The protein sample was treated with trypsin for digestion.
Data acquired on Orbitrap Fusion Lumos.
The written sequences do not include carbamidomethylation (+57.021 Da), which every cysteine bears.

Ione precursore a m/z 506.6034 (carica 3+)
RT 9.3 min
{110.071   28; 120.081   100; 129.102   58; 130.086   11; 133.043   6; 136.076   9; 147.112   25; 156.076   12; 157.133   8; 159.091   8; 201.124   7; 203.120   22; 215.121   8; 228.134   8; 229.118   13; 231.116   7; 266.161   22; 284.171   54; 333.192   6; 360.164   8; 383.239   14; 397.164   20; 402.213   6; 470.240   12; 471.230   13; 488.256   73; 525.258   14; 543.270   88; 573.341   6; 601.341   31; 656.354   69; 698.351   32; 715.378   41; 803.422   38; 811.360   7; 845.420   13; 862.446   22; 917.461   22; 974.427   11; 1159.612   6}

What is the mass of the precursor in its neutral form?
With 1.00728 as the proton mass, (m/z − 1.00728) × 3 = 1516.788 Da.

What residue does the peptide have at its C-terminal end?
Lysine (K)

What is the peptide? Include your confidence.
1. KMVEINFLCVHK, 0.99

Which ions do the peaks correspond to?
- 110.071: imm H
- 120.081: imm F
- 129.102: y1-H2O
- 130.086: y1-NH3
- 133.043: imm C(cam)
- 147.112: y1
- 201.124: internal VE-CO
- 203.120: internal MV-CO
- 228.134: internal IN
- 229.118: internal VE
- 231.116: internal MV
- 266.161: y2-H2O
- 284.171: y2
- 383.239: y3
- 397.164: internal CVH
- 402.213: y6++
- 470.240: b4-H2O
- 471.230: b4-NH3
- 488.256: b4
- 525.258: y4-H2O
- 543.270: y4
- 573.341: a5
- 601.341: b5
- 656.354: y5
- 698.351: b6-NH3
- 715.378: b6
- 803.422: y6
- 845.420: b7-NH3
- 862.446: b7
- 917.461: y7

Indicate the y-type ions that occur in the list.
y1, y2, y3, y4, y5, y6 and y7.

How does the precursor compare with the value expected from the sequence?
Against the calculated m/z of 506.6038, the error is -0.7 ppm.